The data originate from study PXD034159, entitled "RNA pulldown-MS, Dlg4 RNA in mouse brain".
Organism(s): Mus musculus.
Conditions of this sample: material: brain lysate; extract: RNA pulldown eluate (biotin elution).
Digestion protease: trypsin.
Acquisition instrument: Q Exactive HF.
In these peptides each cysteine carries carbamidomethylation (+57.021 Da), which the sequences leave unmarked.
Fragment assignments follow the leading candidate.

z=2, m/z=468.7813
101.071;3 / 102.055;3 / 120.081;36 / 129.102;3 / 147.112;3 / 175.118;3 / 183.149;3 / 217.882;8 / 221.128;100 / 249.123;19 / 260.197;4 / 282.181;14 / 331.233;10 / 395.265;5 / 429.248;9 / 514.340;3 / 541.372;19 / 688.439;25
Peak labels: y1 (147.112), y2 (260.197), y3 (331.233), y5 (541.372), y6 (688.439), b2 (249.123), y1-H2O (129.102), a2 (221.128), internal PLA (282.181), internal PLAL (395.265), internal FPLA (429.248), F immonium (120.081)
Candidate: TFFPLALK
ID confidence: 99%
Error: +0.0 ppm
Share of listed intensity explained: 92%
Cleavages seen: 5 of 7
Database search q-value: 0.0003
Protein: Zinc finger C2HC domain-containing protein 1A (Zc2hc1a, Q8BJH1)
Taxon: Mus musculus
Measured neutral mass: 935.548 Da
Order not fixed by the main ion series: T1-F2, P4-L5